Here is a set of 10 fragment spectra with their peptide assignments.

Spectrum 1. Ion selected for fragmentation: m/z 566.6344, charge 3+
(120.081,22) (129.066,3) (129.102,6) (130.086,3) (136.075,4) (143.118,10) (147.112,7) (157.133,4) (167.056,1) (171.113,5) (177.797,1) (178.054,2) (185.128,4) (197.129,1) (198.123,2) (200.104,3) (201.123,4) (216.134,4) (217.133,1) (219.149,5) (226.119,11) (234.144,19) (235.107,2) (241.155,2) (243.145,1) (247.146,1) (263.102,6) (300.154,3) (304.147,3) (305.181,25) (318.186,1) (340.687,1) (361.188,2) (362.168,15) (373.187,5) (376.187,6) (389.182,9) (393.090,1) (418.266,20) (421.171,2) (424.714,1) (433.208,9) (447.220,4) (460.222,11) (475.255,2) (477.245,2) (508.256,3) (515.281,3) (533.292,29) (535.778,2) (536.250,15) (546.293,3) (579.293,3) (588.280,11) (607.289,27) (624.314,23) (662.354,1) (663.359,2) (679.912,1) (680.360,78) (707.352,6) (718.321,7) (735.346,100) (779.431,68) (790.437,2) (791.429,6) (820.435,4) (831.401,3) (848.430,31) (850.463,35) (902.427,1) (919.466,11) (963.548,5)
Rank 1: FPQYAQIAVFDIASK (confident, 99%)
Mods: none
Mass error: -0.6 ppm
Observed mass: 1696.881 Da
Residues the ladder does not order: F1-Q3
Assigned peaks: {"b6": 735.35, "y6": 680.36, "y7": 779.43, "y8": 850.46, "b7": 848.43, "y5": 533.29, "b5": 607.29, "y3": 305.18, "immonium F": 120.08, "y4": 418.27, "y2": 234.14, "b4": 536.25, "int(VFD)": 362.17, "b8": 919.47, "int(PQYA)": 460.22, "int(PQ)": 226.12, "int(PQYAQ)": 588.28, "int(AV-28)": 143.12, "int(AVFD)": 433.21, "int(PQY)": 389.18, "b6-17": 718.32, "y1": 147.11, "int(FDI)": 376.19, "y1-18": 129.10, "int(FD)": 263.10, "a6": 707.35, "b3": 373.19, "int(VF-28)": 219.15, "y9": 963.55, "int(AV)": 171.11, "int(IA-28)": 157.13, "int(IA)": 185.13, "immonium Y": 136.08, "y4-17^2+": 201.12, "y2-18": 216.13, "a7": 820.44, "int(FDIA)": 447.22, "int(AQ)": 200.10, "a5": 579.29, "int(DIA)": 300.15, "b7-17": 831.40, "a4": 508.26, "y1-17": 130.09, "y5-18": 515.28, "int(YA)": 235.11, "int(VFDI)": 475.26, "int(PQ-28)": 198.12, "y12^2+": 663.36, "y6-18": 662.35, "y6^2+": 340.69, "int(VF)": 247.15, "a2": 217.13}

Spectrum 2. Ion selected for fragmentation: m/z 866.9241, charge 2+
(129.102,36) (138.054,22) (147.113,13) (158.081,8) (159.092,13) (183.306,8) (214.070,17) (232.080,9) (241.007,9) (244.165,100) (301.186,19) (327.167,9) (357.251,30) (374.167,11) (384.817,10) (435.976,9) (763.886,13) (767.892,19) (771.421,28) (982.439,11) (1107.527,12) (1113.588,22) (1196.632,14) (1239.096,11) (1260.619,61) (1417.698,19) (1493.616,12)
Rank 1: TSQGVM(ox)NDLGEEVLPK (probable, 90%)
Mods: oxidation on M6
Mass error: -0.7 ppm
Observed mass: 1731.834 Da
Residues the ladder does not order: T1-G4, N7-L9, G10-V13
Assigned peaks: {"y2": 244.17, "y11": 1260.62, "y1-18": 129.10, "y3": 357.25, "y7": 771.42, "y10": 1113.59, "y14-18^2+": 763.89, "y1": 147.11, "b4": 374.17}

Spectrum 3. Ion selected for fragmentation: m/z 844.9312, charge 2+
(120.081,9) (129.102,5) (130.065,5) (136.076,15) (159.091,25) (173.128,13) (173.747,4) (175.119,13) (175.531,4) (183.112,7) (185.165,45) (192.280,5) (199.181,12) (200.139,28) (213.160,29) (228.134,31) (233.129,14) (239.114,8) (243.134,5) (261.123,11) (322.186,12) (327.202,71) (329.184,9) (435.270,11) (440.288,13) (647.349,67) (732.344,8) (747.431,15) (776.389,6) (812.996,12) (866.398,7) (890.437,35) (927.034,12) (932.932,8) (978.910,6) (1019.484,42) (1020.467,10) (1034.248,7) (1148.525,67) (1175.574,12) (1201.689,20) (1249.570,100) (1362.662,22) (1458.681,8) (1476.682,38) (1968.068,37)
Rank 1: VINLTEENEPDIFR (confident, 99%)
Mods: none
Mass error: +3.6 ppm
Observed mass: 1687.848 Da
Residues the ladder does not order: V1-I2, P10-D11
Assigned peaks: {"y10": 1249.57, "b3": 327.20, "y9": 1148.53, "y5": 647.35, "a2": 185.17, "y8": 1019.48, "y12": 1476.68, "y7": 890.44, "int(IN)": 228.13, "b2": 213.16, "int(IN-28)": 200.14, "y11": 1362.66, "y1": 175.12, "b4": 440.29, "y2": 322.19, "y3": 435.27, "int(NLT)": 329.18, "immonium F": 120.08, "y12-18": 1458.68, "y6": 776.39}

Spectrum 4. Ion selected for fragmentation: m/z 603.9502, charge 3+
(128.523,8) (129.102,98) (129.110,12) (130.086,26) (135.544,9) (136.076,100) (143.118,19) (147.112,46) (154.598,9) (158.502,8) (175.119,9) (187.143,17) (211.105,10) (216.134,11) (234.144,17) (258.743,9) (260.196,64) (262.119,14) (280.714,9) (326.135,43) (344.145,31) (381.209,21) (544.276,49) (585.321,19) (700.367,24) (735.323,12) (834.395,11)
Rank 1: FNDKTEVEM(ox)GVYFSK (confident, 99%)
Mods: oxidation on M9
Mass error: -0.2 ppm
Observed mass: 1808.829 Da
Residues the ladder does not order: F1-N2, D3-E6, E8-M9, G10-V11
Assigned peaks: {"immonium Y": 136.08, "y1-18": 129.10, "y4": 544.28, "y1": 147.11, "y1-17": 130.09, "y6": 700.37, "y3": 381.21, "y2": 234.14, "b2": 262.12, "b6": 735.32, "b7": 834.40, "y2-18": 216.13}

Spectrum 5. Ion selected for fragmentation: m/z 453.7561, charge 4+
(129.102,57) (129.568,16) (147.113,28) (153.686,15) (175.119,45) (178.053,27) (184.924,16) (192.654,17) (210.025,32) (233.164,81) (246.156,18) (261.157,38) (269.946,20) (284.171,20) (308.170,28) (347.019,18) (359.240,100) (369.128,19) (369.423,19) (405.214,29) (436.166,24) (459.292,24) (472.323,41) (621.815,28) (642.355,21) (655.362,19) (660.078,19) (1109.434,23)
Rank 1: FIELKSEHEQVILAR (probable, 90%)
Mods: none
Mass error: +0.6 ppm
Observed mass: 1810.995 Da
Residues the ladder does not order: F1-I2, E3-L4, K5-V11
Assigned peaks: {"y3": 359.24, "a2": 233.16, "y1": 175.12, "y4": 472.32, "b2": 261.16, "y11^2+": 655.36, "y2": 246.16}

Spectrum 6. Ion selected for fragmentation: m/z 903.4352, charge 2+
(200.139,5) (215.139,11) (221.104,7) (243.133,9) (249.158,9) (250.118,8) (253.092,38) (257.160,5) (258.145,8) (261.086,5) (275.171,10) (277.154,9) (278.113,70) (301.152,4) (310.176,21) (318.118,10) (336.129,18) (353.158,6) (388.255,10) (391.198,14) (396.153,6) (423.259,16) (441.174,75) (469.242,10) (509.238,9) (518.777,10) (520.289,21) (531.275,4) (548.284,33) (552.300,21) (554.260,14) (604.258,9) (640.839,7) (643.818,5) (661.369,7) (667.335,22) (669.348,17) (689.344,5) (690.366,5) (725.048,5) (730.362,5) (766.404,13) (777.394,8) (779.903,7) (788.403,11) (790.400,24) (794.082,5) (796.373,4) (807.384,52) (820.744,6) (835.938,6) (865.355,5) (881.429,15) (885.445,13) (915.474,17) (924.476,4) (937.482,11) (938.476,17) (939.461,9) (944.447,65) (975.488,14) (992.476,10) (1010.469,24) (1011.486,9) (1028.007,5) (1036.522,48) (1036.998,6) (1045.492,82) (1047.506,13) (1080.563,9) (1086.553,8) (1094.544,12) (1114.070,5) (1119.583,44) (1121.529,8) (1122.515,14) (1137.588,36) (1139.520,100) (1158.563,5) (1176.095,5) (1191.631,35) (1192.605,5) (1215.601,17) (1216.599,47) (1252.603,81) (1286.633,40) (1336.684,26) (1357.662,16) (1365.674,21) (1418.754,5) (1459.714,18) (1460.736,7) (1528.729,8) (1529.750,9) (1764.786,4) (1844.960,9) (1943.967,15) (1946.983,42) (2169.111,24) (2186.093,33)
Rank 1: YNYLIEEDNTYIQK (confident, 99%)
Mods: none
Mass error: +2.2 ppm
Observed mass: 1804.856 Da
Residues the ladder does not order: Y1-N2, N9-Y11, Q13-K14
Assigned peaks: {"y9": 1139.52, "y10": 1252.60, "b3": 441.17, "b2": 278.11, "y8": 1010.47, "b5": 667.34, "y11": 1365.67, "y7": 881.43, "y9-17": 1122.52, "int(NYL)": 391.20, "b4": 554.26, "y6": 766.40, "y8-18": 992.48, "y2": 275.17, "y3": 388.26, "y2-17": 258.15, "y12": 1528.73, "a2": 250.12, "y9-18": 1121.53, "b2-17": 261.09, "y2-18": 257.16, "b6": 796.37}

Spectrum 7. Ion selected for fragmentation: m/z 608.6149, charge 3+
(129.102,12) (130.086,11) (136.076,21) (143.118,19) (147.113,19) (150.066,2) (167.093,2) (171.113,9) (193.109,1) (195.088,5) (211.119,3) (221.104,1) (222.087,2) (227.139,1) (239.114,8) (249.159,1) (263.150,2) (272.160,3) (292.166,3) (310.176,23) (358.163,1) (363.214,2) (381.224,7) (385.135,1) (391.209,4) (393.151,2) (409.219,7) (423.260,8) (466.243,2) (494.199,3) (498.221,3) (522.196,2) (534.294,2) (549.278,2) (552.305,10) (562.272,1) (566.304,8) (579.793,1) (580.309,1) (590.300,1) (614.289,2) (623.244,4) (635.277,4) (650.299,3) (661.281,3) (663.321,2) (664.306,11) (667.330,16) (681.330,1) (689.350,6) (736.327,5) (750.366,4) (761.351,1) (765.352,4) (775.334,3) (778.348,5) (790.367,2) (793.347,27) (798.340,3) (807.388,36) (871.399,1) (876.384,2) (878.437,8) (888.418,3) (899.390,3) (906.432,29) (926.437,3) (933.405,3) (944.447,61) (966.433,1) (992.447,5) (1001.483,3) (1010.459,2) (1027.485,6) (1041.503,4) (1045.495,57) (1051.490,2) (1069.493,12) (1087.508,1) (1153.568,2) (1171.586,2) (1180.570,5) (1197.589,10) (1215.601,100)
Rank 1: DRDNLFDGIDTSWNR (probable, 90%)
Mods: none
Mass error: -0.3 ppm
Observed mass: 1822.823 Da
Residues the ladder does not order: D1-L5, S12-R15
Assigned peaks: {"y6": 778.35, "b8": 933.41, "b5": 614.29, "b7": 876.38, "y5": 663.32, "b6": 761.35, "y4": 562.27}

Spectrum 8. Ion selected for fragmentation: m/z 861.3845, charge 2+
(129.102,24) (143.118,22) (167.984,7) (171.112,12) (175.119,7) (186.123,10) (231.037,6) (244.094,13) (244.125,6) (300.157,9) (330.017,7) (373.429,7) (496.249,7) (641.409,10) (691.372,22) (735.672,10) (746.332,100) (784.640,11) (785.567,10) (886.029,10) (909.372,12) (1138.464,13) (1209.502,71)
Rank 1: GLENVADNYPNSDEGK (probable, 90%)
Mods: none
Mass error: +0.2 ppm
Observed mass: 1720.754 Da
Residues the ladder does not order: G1-L2, N4-V5, D7-Y9, P10-K16
Assigned peaks: {"y7": 746.33, "y11": 1209.50, "y1-18": 129.10, "a2": 143.12, "int(EN)": 244.09, "y10": 1138.46, "b2": 171.11, "y2-18": 186.12, "b3": 300.16}

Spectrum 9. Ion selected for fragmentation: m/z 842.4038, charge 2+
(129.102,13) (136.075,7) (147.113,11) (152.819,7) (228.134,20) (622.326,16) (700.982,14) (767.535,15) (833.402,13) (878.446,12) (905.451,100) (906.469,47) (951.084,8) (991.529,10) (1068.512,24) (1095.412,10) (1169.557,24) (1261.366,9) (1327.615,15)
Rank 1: GGLESATYPWGGPYTK (probable, 90%)
Mods: none
Mass error: -0.6 ppm
Observed mass: 1682.793 Da
Residues the ladder does not order: G1-L3, E4-A6, P9-W10, G11-T15
Assigned peaks: {"y8": 905.45, "y10": 1169.56, "y9": 1068.51, "b3": 228.13, "y6": 622.33, "precursor-18^2+": 833.40, "y1-18": 129.10, "y1": 147.11, "immonium Y": 136.08}

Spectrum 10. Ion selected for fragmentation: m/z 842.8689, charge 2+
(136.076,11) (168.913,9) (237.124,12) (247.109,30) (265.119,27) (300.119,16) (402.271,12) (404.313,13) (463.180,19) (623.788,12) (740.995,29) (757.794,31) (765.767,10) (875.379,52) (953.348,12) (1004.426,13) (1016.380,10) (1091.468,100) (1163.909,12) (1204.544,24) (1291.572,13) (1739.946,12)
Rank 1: YTESISEGEQNNDAK (probable, 90%)
Mods: none
Mass error: +0.5 ppm
Observed mass: 1683.723 Da
Residues the ladder does not order: Y1-T2, G8-K15
Assigned peaks: {"y10": 1091.47, "y8": 875.38, "b2-18": 247.11, "b2": 265.12, "y11": 1204.54, "b4-18": 463.18, "y12": 1291.57, "y9": 1004.43, "a2": 237.12, "immonium Y": 136.08}

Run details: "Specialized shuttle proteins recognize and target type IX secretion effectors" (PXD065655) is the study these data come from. Sampled organism(s): Flavobacterium johnsoniae. Proteins were digested with trypsin. Spectra from Q Exactive Plus. Note that fragments of known charge are reported as if singly charged.